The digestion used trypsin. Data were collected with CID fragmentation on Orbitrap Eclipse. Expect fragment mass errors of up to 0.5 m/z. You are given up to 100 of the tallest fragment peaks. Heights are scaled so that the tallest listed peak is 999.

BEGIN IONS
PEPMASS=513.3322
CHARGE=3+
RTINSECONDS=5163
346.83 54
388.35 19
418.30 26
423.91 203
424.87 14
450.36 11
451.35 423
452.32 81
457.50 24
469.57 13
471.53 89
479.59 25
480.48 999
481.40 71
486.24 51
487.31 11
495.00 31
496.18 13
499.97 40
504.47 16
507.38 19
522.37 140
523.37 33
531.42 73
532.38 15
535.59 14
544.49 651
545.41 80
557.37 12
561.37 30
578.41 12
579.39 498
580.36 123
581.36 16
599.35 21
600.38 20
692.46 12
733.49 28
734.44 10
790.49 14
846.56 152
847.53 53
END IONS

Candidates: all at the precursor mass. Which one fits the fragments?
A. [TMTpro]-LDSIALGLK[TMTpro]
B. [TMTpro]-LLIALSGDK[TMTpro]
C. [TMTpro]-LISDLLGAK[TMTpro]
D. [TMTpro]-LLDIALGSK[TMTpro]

Candidate C: [TMTpro]-LISDLLGAK[TMTpro]. b and y ions with a match: 4 for A, 4 for B, 10 for C and 4 for D.

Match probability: 0.99
Identified fragments:
480.48	b6++
544.49	b8++
579.39	y3
451.35	y1
423.91	b5++
846.56	b5
522.37	y2
580.36	y3 isotope
471.53	b6-H2O++
452.32	y1 isotope
531.42	b2
346.83	y4++
847.53	b5 isotope
499.97	b7-H2O++
523.37	y2 isotope
733.49	b4
418.30	b1
532.38	b2 isotope
692.46	y4
734.44	b4 isotope